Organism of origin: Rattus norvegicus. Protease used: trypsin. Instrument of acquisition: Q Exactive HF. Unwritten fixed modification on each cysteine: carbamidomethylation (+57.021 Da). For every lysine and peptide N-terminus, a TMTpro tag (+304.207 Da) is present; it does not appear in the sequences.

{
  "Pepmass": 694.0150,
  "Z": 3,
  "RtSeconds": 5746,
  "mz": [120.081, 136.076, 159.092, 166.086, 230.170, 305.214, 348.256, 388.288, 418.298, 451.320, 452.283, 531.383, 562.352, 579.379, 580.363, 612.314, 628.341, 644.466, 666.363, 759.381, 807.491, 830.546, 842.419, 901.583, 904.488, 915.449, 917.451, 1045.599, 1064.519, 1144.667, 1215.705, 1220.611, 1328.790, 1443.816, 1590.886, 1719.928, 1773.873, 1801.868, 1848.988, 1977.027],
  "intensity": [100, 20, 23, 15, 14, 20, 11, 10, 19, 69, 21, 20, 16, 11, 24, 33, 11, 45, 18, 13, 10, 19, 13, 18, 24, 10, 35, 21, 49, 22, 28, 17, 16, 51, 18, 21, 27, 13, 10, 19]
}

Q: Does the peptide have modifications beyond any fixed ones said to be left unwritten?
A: No, none.

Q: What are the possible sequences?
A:
1. FCFTGVCSDRPGLLF [confident]

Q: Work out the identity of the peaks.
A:
120.081	immonium F
166.086	y1
305.214	intact tag
452.283	b1
612.314	b2
759.381	b3
842.419	b4-H2O
904.488	y8
917.451	b5
1064.519	y9
1220.611	y11
1773.873	a13
1801.868	b13

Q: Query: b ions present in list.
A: b1, b2, b3, b5 and b13.

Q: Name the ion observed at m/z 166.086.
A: The peak at m/z 166.086 belongs to y1, i.e. the last residue (F), charge 1+.

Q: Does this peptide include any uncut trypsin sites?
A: Missed sites: 0.